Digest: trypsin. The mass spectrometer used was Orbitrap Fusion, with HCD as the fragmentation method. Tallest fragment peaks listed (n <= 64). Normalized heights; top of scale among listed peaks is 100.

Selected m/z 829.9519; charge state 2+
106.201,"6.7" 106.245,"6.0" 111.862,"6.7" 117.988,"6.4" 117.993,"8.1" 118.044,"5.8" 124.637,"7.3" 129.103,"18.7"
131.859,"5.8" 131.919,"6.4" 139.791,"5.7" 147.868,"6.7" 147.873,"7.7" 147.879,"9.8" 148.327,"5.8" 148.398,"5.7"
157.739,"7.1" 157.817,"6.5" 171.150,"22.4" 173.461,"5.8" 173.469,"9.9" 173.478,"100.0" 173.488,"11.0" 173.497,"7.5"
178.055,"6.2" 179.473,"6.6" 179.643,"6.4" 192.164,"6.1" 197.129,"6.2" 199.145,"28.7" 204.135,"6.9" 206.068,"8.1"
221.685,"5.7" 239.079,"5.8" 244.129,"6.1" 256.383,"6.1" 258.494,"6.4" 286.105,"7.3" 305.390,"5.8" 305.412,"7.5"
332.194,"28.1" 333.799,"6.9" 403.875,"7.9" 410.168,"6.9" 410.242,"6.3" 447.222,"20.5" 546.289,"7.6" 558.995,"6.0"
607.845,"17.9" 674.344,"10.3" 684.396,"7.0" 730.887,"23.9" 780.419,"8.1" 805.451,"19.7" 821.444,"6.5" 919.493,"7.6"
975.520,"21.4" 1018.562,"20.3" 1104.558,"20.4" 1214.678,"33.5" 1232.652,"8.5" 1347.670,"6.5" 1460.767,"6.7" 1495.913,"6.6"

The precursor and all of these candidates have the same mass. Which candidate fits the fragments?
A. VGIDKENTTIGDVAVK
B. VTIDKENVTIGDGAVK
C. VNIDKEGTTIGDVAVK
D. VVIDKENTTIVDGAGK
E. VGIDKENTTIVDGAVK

(D)
Totals of matched b and y ions: 1 for A, 2 for B, 1 for C, 14 for D and 1 for E.

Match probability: 99%
Ions assigned: 129.10 y1-H2O+, 171.15 a2+, 199.15 b2+, 204.14 y2+, 332.19 y4+, 447.22 y5+, 546.29 y6+, 674.34 y13++, 684.40 b6+, 730.89 y14++, 780.42 y15++, 821.44 precursor-NH3++, 975.52 y10+, 1104.56 y11+, 1232.65 y12+, 1347.67 y13+, 1460.77 y14+
Likely co-fragmented peptide: AASTDPVVNPSYITPK (2+), giving 805.45 y7+, 919.49 y8+, 1018.56 y9+, 1214.68 y11+